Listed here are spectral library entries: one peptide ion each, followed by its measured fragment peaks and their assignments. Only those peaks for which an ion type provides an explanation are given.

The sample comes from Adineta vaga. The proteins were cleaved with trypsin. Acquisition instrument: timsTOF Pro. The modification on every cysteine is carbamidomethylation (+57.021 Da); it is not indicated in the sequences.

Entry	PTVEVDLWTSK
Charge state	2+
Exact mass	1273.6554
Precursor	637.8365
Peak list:
Peak: 1177.609, Intensity: 604 <y10>; Peak: 1159.597, Intensity: 111 <y10-H2O>; Peak: 1076.562, Intensity: 955 <y9>; Peak: 1058.554, Intensity: 68 <y9-H2O>; Peak: 1041.522, Intensity: 40 <b9>; Peak: 1023.513, Intensity: 45 <b9-H2O>
Peak: 977.495, Intensity: 999 <y8>; Peak: 959.483, Intensity: 183 <y8-H2O>; Peak: 940.480, Intensity: 58 <b8>; Peak: 922.467, Intensity: 29 <b8-H2O>; Peak: 912.482, Intensity: 94 <a8>; Peak: 848.450, Intensity: 867 <y7>
Peak: 830.442, Intensity: 77 <y7-H2O>; Peak: 754.400, Intensity: 233 <b7>; Peak: 749.383, Intensity: 747 <y6>; Peak: 736.388, Intensity: 117 <b7-H2O>; Peak: 731.371, Intensity: 46 <y6-H2O>; Peak: 641.313, Intensity: 371 <b6>
Peak: 634.357, Intensity: 502 <y5>; Peak: 629.331, Intensity: 160 <parent-H2O²⁺ isotope>; Peak: 628.830, Intensity: 159 <parent-H2O²⁺>; Peak: 623.302, Intensity: 68 <b6-H2O>; Peak: 589.310, Intensity: 32 <y10²⁺>; Peak: 526.291, Intensity: 257 <b5>
Peak: 521.273, Intensity: 525 <y4>; Peak: 516.243, Intensity: 91 <internal DLWT>; Peak: 514.268, Intensity: 70 <internal VDLW>; Peak: 508.277, Intensity: 66 <b5-H2O>; Peak: 503.266, Intensity: 45 <y4-H2O>; Peak: 498.293, Intensity: 66 <a5>
Peak: 457.231, Intensity: 112 <internal EVDL>; Peak: 443.214, Intensity: 65 <internal VEVD>; Peak: 429.232, Intensity: 97 <internal TVEV>; Peak: 427.220, Intensity: 541 <b4>; Peak: 415.197, Intensity: 30 <internal DLW>; Peak: 409.208, Intensity: 29 <b4-H2O>
Peak: 401.220, Intensity: 43 <internal LWT>; Peak: 399.224, Intensity: 93 <a4>; Peak: 344.147, Intensity: 76 <internal EVD>; Peak: 335.193, Intensity: 303 <y3>; Peak: 330.168, Intensity: 96 <internal TVE>; Peak: 317.180, Intensity: 56 <y3-H2O>
Peak: 298.176, Intensity: 153 <b3>; Peak: 280.166, Intensity: 183 <b3-H2O>; Peak: 234.146, Intensity: 113 <y2>; Peak: 199.107, Intensity: 37 <b2>
Confidence: 0.99

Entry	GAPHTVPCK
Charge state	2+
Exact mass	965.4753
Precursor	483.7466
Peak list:
Peak: 838.423, Intensity: 186 <y7>; Peak: 821.393, Intensity: 30 <y7-NH3>; Peak: 741.371, Intensity: 525 <y6>; Peak: 723.361, Intensity: 135 <y6-H2O>; Peak: 692.316, Intensity: 41 <internal PHTVPC>; Peak: 604.313, Intensity: 562 <y5>
Peak: 586.305, Intensity: 37 <y5-H2O>; Peak: 563.295, Intensity: 352 <b6>; Peak: 545.284, Intensity: 223 <b6-H2O>; Peak: 532.286, Intensity: 56 <internal PHTVP>; Peak: 503.265, Intensity: 352 <y4>; Peak: 464.228, Intensity: 131 <b5>
Peak: 446.214, Intensity: 80 <b5-H2O>; Peak: 435.238, Intensity: 161 <internal PHTV>; Peak: 419.716, Intensity: 681 <y7²⁺>; Peak: 410.712, Intensity: 181 <y7-H2O²⁺>; Peak: 407.206, Intensity: 35 <internal APHT>; Peak: 404.197, Intensity: 999 <y3>
Peak: 371.190, Intensity: 228 <y6²⁺>; Peak: 363.178, Intensity: 162 <b4>; Peak: 362.186, Intensity: 168 <y6-H2O²⁺>; Peak: 336.166, Intensity: 79 <internal PHT>; Peak: 321.669, Intensity: 37 <b7-H2O²⁺>; Peak: 318.158, Intensity: 108 <internal PHT-H2O>
Peak: 307.144, Intensity: 266 <y2>; Peak: 235.119, Intensity: 234 <internal PH>
Confidence: 0.99